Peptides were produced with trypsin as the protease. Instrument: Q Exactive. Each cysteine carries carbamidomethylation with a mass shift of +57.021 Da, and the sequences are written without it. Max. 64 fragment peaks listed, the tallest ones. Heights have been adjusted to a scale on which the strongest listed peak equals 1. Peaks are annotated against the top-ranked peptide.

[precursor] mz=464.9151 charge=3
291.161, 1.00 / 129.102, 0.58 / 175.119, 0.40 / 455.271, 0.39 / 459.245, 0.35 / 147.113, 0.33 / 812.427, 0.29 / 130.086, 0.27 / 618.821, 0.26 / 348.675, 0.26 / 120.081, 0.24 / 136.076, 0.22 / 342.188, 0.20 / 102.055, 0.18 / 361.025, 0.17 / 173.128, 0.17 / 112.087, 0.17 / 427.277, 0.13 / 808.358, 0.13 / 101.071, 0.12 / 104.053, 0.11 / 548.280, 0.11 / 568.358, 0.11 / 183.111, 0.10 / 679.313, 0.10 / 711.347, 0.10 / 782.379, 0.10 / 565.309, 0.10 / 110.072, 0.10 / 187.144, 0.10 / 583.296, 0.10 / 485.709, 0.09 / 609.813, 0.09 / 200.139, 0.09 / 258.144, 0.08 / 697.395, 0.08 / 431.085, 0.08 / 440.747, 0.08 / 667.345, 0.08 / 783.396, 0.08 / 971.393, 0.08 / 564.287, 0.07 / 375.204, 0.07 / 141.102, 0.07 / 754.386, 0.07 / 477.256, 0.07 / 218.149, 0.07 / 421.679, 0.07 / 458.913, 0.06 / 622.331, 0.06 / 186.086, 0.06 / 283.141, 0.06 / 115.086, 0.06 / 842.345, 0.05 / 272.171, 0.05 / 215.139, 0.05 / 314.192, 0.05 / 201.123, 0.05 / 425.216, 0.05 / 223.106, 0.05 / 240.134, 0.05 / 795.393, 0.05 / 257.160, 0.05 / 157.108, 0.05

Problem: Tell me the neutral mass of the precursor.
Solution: Computed: 1391.723 Da. Method: (m/z − 1.00728) × 3.

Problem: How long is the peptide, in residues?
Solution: Residues: 11.

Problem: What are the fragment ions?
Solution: 102.055 = E immonium, 112.087 = R-NH3 immonium, 136.076 = Y immonium, 157.108 = y1-H2O, 175.119 = y1, 186.086 = internal AN, 291.161 = y4^2, 314.192 = a3, 342.188 = b3, 348.675 = y5^2, 427.277 = a4, 455.271 = b4, 458.913 = precursor-H2O^3, 459.245 = precursor-NH3^3, 477.256 = y3-NH3, 564.287 = y4-NH3, 568.358 = b5, 583.296 = y9^2, 609.813 = b10^2, 618.821 = y10^2, 679.313 = y5-NH3, 697.395 = b6, 795.393 = b7-NH3, 808.358 = y6-NH3, 812.427 = b7

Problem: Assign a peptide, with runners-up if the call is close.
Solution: RANILEDSYRR
Match confidence: 99%
Other contenders: -